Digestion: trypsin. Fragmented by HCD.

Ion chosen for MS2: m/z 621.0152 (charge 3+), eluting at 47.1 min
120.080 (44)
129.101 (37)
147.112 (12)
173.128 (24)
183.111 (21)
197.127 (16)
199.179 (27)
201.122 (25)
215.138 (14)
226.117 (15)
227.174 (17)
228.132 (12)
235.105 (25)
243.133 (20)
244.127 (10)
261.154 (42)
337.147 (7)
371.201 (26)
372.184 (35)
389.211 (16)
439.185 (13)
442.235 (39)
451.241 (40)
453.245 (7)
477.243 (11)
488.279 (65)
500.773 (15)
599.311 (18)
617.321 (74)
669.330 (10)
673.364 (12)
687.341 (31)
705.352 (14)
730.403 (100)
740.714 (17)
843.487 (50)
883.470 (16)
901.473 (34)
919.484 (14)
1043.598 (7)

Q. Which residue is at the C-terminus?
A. K, lysine.

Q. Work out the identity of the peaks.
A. 120.080 -> F immonium, 129.101 -> y1-H2O, 147.112 -> y1, 197.127 -> int. IT-H2O, 199.179 -> int. LI-CO, 201.122 -> a2, 215.138 -> int. IT, 227.174 -> int. LI, 228.132 -> int. VQ, 235.105 -> int. SF, 243.133 -> int. IE, 244.127 -> y2-NH3, 261.154 -> y2, 371.201 -> y3-H2O, 372.184 -> y3-NH3, 389.211 -> y3, 451.241 -> b8-H2O++, 453.245 -> b4-H2O, 477.243 -> int. KNSF, 488.279 -> y4, 500.773 -> b9-H2O++, 599.311 -> y5-H2O, 617.321 -> y5, 687.341 -> b6-H2O, 705.352 -> b6, 730.403 -> y6, 843.487 -> y7, 901.473 -> b8-H2O, 919.484 -> b8, 1043.598 -> y9

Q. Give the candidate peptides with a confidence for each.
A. EVKNSFITVLIEVQNK (prob. 99%)

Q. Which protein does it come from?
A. Fasciculation and elongation protein zeta-1 (FEZ1, Q99689), residues 265 to 280.

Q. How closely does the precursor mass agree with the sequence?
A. The theoretical m/z is 621.0192, which gives an error of -6.4 ppm.

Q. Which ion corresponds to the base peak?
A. Identity of m/z 730.403: y6 - the last 6 residues (IEVQNK), charge 1+.